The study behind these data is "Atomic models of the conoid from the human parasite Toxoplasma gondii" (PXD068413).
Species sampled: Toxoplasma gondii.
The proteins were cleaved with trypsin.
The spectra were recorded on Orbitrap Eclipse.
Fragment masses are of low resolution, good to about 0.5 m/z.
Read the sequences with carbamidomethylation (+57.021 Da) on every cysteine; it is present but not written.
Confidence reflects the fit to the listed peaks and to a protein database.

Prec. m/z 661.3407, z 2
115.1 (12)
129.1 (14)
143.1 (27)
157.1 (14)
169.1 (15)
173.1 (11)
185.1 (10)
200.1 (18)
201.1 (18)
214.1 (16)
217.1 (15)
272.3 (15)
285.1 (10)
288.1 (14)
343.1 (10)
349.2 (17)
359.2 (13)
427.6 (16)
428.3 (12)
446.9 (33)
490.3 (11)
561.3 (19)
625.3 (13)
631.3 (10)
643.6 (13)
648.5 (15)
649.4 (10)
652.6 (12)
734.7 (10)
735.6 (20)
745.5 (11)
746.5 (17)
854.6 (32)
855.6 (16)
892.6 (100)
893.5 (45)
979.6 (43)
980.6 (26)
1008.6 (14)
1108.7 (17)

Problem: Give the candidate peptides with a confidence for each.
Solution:
* AAAESPFSLVSSR | confident

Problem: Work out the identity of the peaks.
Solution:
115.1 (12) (a2)
129.1 (14) (?)
143.1 (27) (b2)
157.1 (14) (y1-H2O)
169.1 (15) (?)
173.1 (11) (?)
185.1 (10) (?)
200.1 (18) (?)
201.1 (18) (?)
214.1 (16) (b3)
217.1 (15) (?)
272.3 (15) (?)
285.1 (10) (?)
288.1 (14) (?)
343.1 (10) (b4)
349.2 (17) (y3)
359.2 (13) (?)
427.6 (16) (?)
428.3 (12) (?)
446.9 (33) (y8++)
490.3 (11) (y9++)
561.3 (19) (y5)
625.3 (13) (?)
631.3 (10) (y6-NH3)
643.6 (13) (?)
648.5 (15) (y6)
649.4 (10) (?)
652.6 (12) (parent-H2O++)
734.7 (10) (?)
735.6 (20) (?)
745.5 (11) (?)
746.5 (17) (?)
854.6 (32) (?)
855.6 (16) (?)
892.6 (100) (y8)
893.5 (45) (y8 13C)
979.6 (43) (y9)
980.6 (26) (y9 13C)
1008.6 (14) (?)
1108.7 (17) (y10)

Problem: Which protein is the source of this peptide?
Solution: non-specific serine/threonine protein kinase (TGME49_229630, S8F350), residues 3419 to 3431.

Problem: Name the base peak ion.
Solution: m/z 892.6 represents y8, namely the last 8 residues (PFSLVSSR), charge 1+.